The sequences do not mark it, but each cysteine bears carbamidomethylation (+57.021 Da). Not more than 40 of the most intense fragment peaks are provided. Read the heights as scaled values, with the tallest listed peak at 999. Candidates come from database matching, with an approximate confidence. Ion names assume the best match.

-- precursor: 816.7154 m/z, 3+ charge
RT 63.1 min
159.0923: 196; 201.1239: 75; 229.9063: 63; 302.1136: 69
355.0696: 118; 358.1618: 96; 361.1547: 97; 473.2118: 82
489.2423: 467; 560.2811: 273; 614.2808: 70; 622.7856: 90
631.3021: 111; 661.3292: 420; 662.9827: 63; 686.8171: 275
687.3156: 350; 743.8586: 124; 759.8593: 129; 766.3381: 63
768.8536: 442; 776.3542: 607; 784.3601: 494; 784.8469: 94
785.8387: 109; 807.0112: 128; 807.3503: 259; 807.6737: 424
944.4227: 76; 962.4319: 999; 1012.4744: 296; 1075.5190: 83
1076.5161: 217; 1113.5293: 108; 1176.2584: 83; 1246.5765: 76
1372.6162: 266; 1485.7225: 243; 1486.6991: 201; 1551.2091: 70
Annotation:
mz,ion
489.2423,y4
560.2811,y5
661.3292,y6
776.3542,y7
962.4319,y8
1075.5190,y9
358.1618,b3
766.3381,b7
1012.4744,b9
1113.5293,b10
622.7856,b11(2+)
1372.6162,b12
686.8171,b12(2+)
1485.7225,b13
944.4227,b16(2+)
473.2118,y8-NH3(2+)
201.1239,a2
302.1136,int(WD)
361.1547,int(TMQ)
159.0923,Imm-W
687.3156,b12(2+)+i
1076.5161,y9+i
Candidate: DLEVDGHFVTMQIWDTAGQER with an M+1 precursor
Chance of being right: 90%
Chemical formula: C106H159N29O36S; Theoretical neutral mass: 2446.1223 Da; Order taken from the database: D1-E3, V4-H7, F8-V9, G18-R21

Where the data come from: Derived from Homo sapiens. Enzymatic digestion was performed using trypsin. Precursor fragmentation: HCD.